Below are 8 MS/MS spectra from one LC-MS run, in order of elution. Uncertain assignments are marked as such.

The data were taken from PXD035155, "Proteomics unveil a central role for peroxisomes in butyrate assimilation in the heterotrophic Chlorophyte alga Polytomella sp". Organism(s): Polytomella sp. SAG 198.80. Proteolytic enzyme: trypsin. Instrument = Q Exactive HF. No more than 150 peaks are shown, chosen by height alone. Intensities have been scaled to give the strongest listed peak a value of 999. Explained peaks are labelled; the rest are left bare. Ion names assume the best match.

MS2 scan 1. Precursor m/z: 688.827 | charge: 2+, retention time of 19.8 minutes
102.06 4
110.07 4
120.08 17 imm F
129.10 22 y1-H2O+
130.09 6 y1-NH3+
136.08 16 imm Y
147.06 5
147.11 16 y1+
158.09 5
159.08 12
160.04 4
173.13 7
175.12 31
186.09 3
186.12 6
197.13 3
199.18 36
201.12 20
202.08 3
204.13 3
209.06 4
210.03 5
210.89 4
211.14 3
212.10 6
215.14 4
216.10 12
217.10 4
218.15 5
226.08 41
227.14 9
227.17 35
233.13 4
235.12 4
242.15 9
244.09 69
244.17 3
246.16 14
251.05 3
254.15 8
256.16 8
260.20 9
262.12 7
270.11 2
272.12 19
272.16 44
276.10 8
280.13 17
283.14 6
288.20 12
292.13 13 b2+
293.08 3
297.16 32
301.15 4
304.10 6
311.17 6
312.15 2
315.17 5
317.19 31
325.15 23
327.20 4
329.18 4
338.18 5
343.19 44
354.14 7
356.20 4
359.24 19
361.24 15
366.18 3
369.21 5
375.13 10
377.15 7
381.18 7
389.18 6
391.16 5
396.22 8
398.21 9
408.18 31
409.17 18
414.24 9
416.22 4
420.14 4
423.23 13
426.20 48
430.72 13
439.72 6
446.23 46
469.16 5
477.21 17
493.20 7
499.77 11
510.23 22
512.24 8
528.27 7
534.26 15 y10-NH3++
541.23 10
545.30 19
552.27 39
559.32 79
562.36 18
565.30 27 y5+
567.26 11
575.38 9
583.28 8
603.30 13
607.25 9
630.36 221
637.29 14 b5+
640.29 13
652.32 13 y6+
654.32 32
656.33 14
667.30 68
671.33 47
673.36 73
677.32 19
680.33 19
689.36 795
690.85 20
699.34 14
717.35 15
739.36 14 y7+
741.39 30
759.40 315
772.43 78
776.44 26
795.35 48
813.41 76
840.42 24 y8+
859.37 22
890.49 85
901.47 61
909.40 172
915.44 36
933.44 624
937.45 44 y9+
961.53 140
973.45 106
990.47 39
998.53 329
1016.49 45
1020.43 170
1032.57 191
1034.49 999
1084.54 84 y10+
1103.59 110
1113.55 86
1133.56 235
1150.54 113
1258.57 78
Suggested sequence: YQFPTSSPAYSK at M+1 (confidence 0.75)
Neutral mass: 1375.639 Da (M+1 peak)

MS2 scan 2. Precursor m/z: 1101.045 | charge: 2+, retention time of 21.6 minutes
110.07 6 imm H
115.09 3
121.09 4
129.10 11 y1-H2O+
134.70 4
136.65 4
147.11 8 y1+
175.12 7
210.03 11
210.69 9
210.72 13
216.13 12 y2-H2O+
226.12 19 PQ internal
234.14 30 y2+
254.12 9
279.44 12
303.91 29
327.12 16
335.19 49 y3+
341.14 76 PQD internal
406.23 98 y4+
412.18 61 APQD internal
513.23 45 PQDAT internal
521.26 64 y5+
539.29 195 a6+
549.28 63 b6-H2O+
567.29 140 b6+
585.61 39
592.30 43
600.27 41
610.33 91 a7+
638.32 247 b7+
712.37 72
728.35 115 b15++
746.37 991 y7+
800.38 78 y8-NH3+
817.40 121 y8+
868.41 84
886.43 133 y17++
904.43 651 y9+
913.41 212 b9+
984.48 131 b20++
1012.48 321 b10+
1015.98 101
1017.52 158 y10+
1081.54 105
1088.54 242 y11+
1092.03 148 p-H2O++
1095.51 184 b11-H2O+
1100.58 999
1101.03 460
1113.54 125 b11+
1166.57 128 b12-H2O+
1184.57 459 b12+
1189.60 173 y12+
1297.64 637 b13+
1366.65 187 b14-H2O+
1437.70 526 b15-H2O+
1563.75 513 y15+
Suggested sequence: ATLSGHAGW(+31.99)VTAISAPQDATSK (confidence 0.90)
Neutral mass: 2200.075 Da

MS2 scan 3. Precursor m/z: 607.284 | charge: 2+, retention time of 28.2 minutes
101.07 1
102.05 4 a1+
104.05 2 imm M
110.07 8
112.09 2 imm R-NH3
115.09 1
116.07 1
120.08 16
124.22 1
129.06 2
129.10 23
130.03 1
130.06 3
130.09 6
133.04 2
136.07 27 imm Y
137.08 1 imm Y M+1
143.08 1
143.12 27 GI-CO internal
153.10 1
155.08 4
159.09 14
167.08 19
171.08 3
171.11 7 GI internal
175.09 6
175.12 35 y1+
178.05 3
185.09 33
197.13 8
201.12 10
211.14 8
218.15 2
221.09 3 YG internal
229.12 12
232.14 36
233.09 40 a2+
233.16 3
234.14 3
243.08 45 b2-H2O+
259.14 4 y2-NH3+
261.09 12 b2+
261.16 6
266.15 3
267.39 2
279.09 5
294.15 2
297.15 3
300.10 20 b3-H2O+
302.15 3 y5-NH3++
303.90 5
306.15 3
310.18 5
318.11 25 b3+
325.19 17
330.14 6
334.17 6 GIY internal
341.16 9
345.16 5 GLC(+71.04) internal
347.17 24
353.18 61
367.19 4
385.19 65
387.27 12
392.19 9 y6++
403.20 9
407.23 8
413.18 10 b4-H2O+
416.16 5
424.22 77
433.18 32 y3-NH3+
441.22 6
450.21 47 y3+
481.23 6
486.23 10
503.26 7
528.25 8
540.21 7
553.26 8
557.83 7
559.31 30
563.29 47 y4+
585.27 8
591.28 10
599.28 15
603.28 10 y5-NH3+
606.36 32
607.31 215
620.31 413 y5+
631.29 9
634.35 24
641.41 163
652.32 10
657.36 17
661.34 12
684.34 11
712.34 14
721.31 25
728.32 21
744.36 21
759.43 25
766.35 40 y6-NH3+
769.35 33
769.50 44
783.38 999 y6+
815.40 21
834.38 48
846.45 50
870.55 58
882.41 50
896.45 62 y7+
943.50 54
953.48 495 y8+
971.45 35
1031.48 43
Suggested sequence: EMGIYGLC(+71.04)TR (confidence 0.75)
Neutral mass: 1212.553 Da

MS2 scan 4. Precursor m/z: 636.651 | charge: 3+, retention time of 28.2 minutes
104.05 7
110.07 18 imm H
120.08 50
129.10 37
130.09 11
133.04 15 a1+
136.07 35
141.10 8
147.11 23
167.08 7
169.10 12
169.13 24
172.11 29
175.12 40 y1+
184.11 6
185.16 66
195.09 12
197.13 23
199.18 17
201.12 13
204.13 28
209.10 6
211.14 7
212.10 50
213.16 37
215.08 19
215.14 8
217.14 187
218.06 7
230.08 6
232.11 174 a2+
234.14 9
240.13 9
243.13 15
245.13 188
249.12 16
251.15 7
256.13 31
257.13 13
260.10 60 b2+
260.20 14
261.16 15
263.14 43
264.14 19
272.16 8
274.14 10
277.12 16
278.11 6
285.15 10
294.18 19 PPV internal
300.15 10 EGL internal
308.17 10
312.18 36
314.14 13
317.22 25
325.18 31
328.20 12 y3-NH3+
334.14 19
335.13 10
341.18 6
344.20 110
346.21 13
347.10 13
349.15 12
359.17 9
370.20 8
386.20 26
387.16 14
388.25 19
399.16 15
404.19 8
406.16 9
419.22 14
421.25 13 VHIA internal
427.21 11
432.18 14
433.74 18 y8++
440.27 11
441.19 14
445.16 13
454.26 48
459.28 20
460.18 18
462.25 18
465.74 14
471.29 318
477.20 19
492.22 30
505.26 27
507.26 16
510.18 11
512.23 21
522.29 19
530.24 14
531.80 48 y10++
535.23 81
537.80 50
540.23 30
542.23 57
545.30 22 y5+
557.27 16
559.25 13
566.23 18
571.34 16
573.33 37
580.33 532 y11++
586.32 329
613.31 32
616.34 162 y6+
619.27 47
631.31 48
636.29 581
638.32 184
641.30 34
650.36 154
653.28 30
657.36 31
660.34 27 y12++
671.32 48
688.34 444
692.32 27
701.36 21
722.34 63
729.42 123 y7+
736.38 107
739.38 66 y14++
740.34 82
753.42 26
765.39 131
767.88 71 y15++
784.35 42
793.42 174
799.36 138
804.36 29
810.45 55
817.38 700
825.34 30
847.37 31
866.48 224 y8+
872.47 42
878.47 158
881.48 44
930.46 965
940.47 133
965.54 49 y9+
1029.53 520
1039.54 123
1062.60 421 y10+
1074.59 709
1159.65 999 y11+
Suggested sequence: C(+57.02)VLGTGC(+57.02)PPVHIAAEGLR at M+1 (confidence 0.99)
Neutral mass: 1906.931 Da (M+1 peak)

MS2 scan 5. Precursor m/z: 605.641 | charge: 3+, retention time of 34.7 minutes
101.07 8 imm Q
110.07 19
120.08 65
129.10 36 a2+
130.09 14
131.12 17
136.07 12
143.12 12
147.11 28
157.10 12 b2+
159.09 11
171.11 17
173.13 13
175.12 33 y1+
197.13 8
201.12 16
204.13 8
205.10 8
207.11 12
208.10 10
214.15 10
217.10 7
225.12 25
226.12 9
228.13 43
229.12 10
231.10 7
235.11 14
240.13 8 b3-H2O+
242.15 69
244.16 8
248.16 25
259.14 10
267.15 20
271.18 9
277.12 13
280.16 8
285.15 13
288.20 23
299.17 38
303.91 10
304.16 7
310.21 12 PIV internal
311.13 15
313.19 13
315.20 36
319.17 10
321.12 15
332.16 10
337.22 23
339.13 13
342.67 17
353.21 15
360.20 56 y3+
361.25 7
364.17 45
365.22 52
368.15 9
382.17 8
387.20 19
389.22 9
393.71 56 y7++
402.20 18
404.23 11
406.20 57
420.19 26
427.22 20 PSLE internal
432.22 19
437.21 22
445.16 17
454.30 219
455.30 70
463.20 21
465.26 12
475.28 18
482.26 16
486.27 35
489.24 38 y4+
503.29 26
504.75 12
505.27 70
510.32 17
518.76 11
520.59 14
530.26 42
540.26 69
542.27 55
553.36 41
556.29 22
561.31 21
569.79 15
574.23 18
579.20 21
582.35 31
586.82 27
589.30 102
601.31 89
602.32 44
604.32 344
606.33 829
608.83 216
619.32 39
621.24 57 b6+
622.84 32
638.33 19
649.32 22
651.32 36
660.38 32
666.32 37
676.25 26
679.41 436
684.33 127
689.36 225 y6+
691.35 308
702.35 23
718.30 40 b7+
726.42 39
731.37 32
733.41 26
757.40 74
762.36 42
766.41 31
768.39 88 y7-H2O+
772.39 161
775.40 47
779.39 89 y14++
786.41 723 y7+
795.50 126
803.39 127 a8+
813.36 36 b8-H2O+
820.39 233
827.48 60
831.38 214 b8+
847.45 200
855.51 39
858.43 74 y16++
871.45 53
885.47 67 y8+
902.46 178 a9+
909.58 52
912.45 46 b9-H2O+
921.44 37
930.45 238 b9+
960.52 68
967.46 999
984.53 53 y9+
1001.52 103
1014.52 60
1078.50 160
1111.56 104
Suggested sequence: VGTPEDPIVVPSLEGQR + a sodium ion in place of a proton (+21.982 Da) (site open) (confidence 0.90)
Neutral mass: 1813.901 Da

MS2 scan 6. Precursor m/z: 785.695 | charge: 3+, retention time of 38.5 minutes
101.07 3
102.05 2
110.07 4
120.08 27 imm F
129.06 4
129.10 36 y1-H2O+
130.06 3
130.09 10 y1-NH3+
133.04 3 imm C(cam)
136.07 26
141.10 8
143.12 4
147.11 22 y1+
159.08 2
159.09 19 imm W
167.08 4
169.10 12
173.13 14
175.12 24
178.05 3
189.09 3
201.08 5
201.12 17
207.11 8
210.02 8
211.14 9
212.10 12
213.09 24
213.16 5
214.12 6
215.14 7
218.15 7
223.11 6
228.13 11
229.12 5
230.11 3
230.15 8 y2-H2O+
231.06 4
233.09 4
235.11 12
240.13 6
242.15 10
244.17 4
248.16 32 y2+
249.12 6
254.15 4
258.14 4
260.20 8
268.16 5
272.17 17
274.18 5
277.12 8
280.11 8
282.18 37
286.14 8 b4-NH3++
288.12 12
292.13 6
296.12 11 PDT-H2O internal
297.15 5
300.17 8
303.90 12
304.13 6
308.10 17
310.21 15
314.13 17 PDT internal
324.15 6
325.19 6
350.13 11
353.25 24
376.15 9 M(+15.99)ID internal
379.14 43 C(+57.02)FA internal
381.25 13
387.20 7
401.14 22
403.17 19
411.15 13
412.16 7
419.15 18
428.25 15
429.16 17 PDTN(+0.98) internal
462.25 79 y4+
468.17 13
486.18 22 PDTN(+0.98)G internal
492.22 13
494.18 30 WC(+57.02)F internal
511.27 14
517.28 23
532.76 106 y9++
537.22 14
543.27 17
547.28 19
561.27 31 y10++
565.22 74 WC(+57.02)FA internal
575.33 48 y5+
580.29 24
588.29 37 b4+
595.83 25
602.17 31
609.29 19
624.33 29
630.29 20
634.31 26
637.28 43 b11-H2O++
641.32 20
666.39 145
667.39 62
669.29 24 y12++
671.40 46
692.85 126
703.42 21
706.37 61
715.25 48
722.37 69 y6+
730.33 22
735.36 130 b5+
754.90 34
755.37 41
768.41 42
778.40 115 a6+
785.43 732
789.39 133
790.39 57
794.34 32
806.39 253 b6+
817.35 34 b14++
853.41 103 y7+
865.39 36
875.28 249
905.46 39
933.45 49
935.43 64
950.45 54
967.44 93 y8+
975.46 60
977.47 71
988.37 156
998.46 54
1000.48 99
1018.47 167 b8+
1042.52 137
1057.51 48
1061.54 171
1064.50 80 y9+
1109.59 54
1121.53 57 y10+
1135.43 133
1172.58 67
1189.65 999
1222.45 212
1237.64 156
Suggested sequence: KIWC(+57.02)FAPDTN(+0.98)GPNMM(+15.99)IDVTK (confidence 0.90)
Neutral mass: 2354.063 Da

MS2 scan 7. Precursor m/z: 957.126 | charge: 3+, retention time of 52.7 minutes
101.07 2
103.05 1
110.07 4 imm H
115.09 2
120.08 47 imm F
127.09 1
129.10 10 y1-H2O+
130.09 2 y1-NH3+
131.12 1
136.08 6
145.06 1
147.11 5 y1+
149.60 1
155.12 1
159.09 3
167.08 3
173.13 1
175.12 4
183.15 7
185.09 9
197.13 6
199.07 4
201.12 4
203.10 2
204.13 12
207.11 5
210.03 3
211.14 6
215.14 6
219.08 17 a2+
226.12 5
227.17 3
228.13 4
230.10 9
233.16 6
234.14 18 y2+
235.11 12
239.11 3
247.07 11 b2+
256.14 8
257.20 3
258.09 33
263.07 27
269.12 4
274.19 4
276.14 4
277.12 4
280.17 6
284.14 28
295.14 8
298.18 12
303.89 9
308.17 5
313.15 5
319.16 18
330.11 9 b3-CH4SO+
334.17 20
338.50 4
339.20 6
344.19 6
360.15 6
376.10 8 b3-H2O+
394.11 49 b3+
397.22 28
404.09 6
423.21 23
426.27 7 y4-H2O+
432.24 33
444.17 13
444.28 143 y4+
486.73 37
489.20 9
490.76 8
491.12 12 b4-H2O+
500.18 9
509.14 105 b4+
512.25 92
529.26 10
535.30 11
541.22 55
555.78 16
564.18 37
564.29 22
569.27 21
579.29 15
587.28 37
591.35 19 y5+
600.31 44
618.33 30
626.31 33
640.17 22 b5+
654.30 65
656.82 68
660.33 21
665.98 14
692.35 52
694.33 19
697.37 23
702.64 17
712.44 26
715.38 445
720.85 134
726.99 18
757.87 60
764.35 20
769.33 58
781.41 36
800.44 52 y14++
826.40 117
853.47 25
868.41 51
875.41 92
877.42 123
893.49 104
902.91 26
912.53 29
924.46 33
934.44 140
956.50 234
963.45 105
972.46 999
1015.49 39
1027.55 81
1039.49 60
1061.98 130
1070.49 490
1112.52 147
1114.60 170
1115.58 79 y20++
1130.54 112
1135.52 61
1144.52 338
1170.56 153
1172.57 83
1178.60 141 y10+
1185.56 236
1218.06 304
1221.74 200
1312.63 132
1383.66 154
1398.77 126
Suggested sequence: DMM(+15.99)DMLEFAGLHGVKPM(+15.99)IETFPLSK (confidence 0.25) or DM(+15.99)MDMLEFAGLHGVKPM(+15.99)IETFPLSK (confidence 0.15)
The doubt is over which residue is modified.
Neutral mass: 2868.356 Da

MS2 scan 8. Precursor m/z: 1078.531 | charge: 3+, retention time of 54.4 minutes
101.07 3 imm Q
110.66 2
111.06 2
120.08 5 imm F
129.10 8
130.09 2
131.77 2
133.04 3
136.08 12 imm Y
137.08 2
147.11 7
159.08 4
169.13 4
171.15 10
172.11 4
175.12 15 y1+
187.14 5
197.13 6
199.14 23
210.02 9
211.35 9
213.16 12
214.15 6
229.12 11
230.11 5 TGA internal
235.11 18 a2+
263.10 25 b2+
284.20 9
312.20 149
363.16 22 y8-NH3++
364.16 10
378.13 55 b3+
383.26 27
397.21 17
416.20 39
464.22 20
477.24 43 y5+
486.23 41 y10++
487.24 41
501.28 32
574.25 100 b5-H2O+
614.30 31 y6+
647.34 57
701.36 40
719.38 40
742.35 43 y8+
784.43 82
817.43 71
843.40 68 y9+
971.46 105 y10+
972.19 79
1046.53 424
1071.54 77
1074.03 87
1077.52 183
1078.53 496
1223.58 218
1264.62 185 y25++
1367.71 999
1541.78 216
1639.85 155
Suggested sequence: DFDLTLPDVASISQQQIGGYIQTGAHGSGTR at M+1 (confidence 0.85)
Neutral mass: 3232.571 Da (M+1 peak)